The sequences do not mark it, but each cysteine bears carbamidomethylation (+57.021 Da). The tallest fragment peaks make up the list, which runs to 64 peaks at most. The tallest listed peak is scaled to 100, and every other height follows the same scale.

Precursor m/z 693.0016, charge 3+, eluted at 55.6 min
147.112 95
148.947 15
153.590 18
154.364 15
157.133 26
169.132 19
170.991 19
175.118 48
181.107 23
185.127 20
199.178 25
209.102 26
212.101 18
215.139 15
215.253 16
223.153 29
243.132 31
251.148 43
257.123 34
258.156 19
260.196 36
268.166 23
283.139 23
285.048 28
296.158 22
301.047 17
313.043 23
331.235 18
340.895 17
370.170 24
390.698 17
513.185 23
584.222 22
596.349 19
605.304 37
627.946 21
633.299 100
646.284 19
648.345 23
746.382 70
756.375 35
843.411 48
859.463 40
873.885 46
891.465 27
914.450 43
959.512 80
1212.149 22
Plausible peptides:
- (pyro)-QALEAHLLSGCASCHQALK, probability 99%
Monoisotopic mass: 2075.9881 Da
Error: -2.5 ppm
Matched intensity: 59%
Bond coverage: 11 of 18
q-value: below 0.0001
Source protein: Regulator of SigK (NITMOv2_2458, A0A0K2GD38)
Neutral mass: 2075.983 Da
What each peak is: 633.299 b6, 147.112 y1, 746.382 b7, 843.411 y7, 873.885 b16²⁺, 914.450 y8, 251.148 internal HL, 859.463 b8, 605.304 a6, 260.196 y2, 756.375 y6, 243.132 internal LE, 223.153 internal HL-CO, 157.133 internal AL-CO, 209.102 internal AH, 513.185 internal SCHQ, 181.107 internal AH-CO, 268.166 a3, 296.158 b3, 185.127 internal AL, 596.349 y5, 331.235 y3, 215.139 internal LE-CO

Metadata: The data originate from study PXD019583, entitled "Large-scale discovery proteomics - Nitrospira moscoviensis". Taxonomy: Nitrospira moscoviensis. Experimental condition: run type: fraction series; strain: M-1; genome: NZ_CP011801.1; material: cells; medium: NOB mineral salts medium with nitrite; setting: membrane bioreactor, steady state; extract: soluble protein fraction, high pH reversed-phase fractionated; fraction: high pH fraction 6. Protease: trypsin. Acquired on Q Exactive.